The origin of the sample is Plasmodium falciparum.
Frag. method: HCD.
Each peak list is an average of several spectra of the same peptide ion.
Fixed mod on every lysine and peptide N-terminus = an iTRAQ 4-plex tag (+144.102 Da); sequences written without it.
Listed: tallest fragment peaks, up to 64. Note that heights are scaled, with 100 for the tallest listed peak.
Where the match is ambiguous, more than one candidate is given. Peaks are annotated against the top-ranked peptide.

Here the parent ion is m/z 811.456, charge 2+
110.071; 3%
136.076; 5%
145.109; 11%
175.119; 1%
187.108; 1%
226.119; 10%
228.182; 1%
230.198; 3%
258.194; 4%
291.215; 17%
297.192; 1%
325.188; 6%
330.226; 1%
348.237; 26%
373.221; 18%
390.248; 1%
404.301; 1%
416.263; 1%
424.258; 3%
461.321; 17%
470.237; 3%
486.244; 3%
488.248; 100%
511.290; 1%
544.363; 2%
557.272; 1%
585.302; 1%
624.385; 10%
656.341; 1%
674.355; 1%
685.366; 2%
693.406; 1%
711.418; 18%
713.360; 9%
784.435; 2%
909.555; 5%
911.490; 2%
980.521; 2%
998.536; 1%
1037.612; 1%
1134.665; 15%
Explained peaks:
imm. Y: 136.08
tag ion: 145.11
internal VS: 187.11
internal PQ: 226.12
a1: 230.20
b1: 258.19
y1: 291.22
internal PQV: 325.19
y2-H2O: 330.23
y2: 348.24
b2: 373.22
internal PQVV: 424.26
y3: 461.32
b3-H2O: 470.24
b3: 488.25
internal PQVVS: 511.29
b4: 585.30
y4: 624.39
y11-NH3²⁺: 674.36
a5: 685.37
y5-H2O: 693.41
y5: 711.42
b5: 713.36
y7: 909.56
b7: 911.49
b8-H2O: 980.52
b8: 998.54
y8: 1037.61
y9: 1134.67
Rank 1: LDDPQVVSYLGK [99%]
Molecular formula: C68[13C]6H120N16[15N]2O22; Calculated monoisotopic mass: 1620.8967 Da; Backbone bonds with an ion: 10 of 11; Order not fixed by the main ion series: none